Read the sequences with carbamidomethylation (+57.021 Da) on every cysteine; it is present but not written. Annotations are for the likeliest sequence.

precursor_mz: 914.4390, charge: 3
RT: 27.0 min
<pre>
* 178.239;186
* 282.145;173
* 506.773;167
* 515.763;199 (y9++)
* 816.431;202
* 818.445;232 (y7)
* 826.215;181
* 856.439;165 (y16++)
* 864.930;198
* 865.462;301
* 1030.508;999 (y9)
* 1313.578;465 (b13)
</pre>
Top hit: GGDMSEEKPVDPAPTTVPDGENKKDK - tentative, 60%
Precursor neutral mass: 2740.295 Da

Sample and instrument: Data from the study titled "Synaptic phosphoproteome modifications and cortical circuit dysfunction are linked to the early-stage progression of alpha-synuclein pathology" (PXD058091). The biological material was derived from Mus musculus. Protease for the digest: trypsin. How were the spectra acquired? On Orbitrap Fusion Lumos, using HCD.